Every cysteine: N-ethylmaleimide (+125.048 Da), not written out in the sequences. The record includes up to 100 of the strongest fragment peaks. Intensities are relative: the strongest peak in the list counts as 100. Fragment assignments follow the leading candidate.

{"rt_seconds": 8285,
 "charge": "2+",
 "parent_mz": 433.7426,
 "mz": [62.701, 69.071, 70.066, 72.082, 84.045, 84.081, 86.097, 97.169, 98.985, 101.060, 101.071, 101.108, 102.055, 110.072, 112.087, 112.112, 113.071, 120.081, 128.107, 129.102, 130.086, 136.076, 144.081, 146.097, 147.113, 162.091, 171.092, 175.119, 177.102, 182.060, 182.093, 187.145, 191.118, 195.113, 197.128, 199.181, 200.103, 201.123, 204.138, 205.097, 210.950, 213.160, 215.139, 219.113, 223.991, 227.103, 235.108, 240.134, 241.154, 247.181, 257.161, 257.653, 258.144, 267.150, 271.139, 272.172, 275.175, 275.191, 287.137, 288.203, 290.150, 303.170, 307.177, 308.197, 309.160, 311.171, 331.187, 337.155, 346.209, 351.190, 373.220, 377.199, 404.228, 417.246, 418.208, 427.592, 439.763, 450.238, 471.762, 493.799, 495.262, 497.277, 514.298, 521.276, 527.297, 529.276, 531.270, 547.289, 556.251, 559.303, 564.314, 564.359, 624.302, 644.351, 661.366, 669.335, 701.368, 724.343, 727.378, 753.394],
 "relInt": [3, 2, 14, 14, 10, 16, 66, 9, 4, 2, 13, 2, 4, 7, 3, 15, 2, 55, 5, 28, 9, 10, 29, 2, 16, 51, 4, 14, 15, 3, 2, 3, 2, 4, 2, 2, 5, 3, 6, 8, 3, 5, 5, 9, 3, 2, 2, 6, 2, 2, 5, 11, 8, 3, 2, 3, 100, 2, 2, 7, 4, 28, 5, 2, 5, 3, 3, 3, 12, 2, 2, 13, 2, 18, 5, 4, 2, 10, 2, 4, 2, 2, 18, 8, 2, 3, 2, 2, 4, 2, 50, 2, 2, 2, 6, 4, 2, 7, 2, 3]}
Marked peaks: 147.11 (y1 +K), 346.21 (y3 +AQ), 417.25 (y4 +A), 564.31 (y5 +F), 727.38 (y6 +Y), 303.17 (b2 +[Delta:H(2)C(2)]-LY), 450.24 (b3 +F), 521.28 (b4 +A), 129.10 (y1-H2O), 130.09 (y1-NH3), 257.16 (y2-H2O), 258.14 (y2-NH3), 547.29 (y5-NH3), 112.11 (a1), 191.12 (internal FA-CO), 200.10 (internal AQ), 219.11 (internal FA), 271.14 (internal AAQ), 290.15 (internal FAA), 418.21 (internal FAAQ), 84.05 (Imm-Q-NH3), 84.08 (Imm-K-NH3), 86.10 (Imm-L/I), 101.07 (Imm-Q), 101.11 (Imm-K), 120.08 (Imm-F), 136.08 (Imm-Y)
First choice: [Delta:H(2)C(2)]-LYFAAQK
P(correct): 0.85
Alternative assignments: none in contention
Modified residues: an acetaldehyde adduct on the N-terminus
Calculated monoisotopic mass: 865.4698 Da
Matched intensity: 45%
Bond coverage: 5 of 6
Neutral mass: 865.471 Da
Order taken from the database: A5-Q6

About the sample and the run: Species sampled: Drosophila melanogaster. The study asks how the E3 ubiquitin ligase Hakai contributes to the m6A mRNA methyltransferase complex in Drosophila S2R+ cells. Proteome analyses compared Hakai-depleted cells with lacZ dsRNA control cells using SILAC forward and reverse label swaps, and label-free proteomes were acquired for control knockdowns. Conditions of this sample: strain: S2R+; material: cells; genotype: control knockdown (lacZ dsRNA). Digestion enzyme: trypsin. MS2 spectra: HCD, acquired on Q Exactive Plus.